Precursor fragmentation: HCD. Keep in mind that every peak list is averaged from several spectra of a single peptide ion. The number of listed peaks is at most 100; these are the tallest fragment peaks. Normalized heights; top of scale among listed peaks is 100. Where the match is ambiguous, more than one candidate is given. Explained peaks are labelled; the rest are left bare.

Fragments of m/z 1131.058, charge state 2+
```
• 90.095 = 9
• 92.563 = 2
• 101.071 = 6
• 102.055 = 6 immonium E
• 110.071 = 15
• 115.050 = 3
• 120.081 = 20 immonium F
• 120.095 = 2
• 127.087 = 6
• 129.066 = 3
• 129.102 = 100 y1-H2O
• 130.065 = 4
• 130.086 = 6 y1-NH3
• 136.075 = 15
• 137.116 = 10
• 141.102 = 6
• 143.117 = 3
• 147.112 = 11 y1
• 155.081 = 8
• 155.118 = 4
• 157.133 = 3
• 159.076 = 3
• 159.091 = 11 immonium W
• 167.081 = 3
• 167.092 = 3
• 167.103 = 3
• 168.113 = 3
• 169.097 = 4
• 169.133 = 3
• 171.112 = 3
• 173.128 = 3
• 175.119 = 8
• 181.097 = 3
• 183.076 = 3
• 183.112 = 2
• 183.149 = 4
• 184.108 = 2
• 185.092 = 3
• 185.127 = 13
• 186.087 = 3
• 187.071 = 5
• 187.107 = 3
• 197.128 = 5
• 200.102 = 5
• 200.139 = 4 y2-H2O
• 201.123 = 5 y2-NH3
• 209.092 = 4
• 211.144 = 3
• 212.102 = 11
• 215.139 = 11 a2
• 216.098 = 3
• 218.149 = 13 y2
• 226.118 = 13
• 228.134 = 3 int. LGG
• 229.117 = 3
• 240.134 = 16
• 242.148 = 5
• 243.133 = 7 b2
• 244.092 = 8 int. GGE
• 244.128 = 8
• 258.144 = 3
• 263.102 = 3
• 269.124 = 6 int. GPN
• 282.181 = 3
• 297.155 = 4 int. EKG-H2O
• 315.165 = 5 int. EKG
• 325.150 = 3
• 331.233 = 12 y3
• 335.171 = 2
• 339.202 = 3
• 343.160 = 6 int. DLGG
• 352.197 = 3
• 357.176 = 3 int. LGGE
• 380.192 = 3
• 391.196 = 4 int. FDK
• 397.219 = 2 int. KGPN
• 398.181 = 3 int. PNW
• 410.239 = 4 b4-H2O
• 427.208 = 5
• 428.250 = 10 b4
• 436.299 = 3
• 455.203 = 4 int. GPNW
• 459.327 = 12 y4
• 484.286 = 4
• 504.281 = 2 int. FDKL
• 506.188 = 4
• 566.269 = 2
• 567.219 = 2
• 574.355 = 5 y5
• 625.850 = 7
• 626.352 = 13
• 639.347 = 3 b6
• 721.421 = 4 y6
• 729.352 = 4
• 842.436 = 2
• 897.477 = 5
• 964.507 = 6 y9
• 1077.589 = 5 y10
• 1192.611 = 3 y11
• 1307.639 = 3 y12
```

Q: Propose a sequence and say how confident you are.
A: IEKGPNWEDDLGGEFDKLAK, secure

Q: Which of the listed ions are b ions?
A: b2, b4 and b6.

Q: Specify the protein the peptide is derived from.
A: Respiratory nitrate reductase 1 beta chain (narH, P11349), residues 138 to 157.

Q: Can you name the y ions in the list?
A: y1, y2, y3, y4, y5, y6, y9, y10, y11 and y12.